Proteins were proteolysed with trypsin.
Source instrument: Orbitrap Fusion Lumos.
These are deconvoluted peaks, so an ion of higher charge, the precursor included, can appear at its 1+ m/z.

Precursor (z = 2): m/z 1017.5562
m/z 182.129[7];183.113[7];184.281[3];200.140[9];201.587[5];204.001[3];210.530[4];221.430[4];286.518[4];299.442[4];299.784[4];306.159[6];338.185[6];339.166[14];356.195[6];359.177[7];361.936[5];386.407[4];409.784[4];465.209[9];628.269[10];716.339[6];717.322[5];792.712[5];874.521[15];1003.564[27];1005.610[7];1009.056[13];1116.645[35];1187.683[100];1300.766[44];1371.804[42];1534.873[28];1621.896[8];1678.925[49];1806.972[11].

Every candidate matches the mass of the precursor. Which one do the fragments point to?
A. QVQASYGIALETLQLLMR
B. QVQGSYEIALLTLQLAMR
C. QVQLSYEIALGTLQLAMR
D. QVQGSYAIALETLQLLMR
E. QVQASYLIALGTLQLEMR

Answer: D

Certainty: very high
Peak labels: 306.16 [y2], 874.52 [y7], 1003.56 [y8], 1116.65 [y9], 1187.68 [y10], 1300.77 [y11], 1371.80 [y12], 1534.87 [y13], 1621.90 [y14], 1678.93 [y15], 1806.97 [y16], 356.20 [b3], 338.19 [b3-H2O], 339.17 [b3-NH3], 716.34 [b7-H2O], 717.32 [b7-NH3], 200.14 [a2], 1009.06 [prec-NH3^2]